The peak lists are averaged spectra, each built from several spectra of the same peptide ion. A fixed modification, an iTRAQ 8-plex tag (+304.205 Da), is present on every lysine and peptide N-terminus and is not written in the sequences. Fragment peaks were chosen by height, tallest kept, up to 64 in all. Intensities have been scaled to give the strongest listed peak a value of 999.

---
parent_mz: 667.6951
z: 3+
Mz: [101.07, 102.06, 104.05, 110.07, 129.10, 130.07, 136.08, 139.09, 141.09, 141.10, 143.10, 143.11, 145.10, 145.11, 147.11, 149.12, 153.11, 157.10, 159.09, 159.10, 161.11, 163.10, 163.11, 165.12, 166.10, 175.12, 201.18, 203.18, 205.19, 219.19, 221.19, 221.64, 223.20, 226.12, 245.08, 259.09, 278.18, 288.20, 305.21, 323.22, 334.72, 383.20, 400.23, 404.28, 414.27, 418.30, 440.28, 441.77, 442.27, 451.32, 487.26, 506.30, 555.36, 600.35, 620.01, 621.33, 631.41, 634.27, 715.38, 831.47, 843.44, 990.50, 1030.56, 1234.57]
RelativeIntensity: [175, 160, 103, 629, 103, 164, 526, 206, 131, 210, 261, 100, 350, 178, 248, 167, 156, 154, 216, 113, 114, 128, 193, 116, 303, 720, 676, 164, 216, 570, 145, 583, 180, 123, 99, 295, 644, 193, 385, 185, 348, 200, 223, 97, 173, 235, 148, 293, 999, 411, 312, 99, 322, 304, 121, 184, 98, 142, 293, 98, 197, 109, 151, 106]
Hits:
1. HILVDEFQDISPQR 99%
Mods: only the fixed ones
Chemical formula: C82[13C]7H141N24[15N]O27
Calculated mass: 2000.0634 Da
Matched intensity: 47%
Backbone bonds with an ion: 12 of 13
Residues the ladder does not order: P12-Q13
Identified fragments: 101.07: imm(Q), 102.06: imm(E), 110.07: imm(H), 175.12: y1, 221.64: b1^2, 226.12: internal-PQ, 245.08: internal-DE, 278.18: b2^2, 305.21: whole tag, 334.72: b3^2, 383.20: y3-17, 400.23: y3, 414.27: a1, 441.77: b5^2, 442.27: b1, 487.26: y4, 506.30: b6^2, 555.36: b2, 600.35: y5, 715.38: y6, 843.44: y7, 990.50: y8, 1234.57: y10

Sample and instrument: The sample is from Escherichia coli. MS/MS fragmentation: HCD.